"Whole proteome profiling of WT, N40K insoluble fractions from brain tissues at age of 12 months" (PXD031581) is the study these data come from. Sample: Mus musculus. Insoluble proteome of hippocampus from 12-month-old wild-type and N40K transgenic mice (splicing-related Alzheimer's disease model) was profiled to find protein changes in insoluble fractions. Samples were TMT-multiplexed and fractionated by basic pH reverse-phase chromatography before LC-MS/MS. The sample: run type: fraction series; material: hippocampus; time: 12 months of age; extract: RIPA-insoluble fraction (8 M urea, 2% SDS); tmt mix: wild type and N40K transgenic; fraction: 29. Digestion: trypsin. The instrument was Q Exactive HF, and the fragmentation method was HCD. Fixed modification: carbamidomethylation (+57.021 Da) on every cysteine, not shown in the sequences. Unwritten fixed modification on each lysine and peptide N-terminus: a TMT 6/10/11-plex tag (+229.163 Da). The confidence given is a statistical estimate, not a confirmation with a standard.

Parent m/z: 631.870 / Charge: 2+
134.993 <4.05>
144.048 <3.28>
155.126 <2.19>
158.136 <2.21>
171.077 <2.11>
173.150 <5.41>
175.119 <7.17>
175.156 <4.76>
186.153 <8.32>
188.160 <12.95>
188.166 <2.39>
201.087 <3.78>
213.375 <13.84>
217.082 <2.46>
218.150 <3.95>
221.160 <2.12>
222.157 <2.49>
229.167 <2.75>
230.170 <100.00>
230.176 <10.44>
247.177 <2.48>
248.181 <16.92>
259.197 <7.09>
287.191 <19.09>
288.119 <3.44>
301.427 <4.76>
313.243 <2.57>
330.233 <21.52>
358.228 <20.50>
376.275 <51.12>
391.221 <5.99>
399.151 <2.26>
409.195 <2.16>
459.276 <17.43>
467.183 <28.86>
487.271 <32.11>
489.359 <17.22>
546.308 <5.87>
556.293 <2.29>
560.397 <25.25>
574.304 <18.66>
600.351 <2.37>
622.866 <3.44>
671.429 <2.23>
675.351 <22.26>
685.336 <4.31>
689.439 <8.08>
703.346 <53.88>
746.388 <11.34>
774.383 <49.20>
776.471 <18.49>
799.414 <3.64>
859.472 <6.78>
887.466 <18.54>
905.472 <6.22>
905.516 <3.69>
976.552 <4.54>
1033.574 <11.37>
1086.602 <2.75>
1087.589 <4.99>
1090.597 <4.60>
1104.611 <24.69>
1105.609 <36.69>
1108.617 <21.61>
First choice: GAETDAIK, probability 0.70
Identified fragments: 201.087 -> AE internal, 217.082 -> TD internal, 230.170 -> cleaved tag, 259.197 -> a1, 287.191 -> b1, 288.119 -> TDA internal, 330.233 -> a2, 358.228 -> b2, 376.275 -> y1, 459.276 -> a3, 487.271 -> b3, 489.359 -> y2, 560.397 -> y3, 622.866 -> precursor-H2O²⁺, 675.351 -> a5, 685.336 -> b5-H2O, 703.346 -> b5, 746.388 -> a6, 774.383 -> b6, 776.471 -> y5, 859.472 -> a7, 887.466 -> b7, 905.516 -> y6, 976.552 -> y7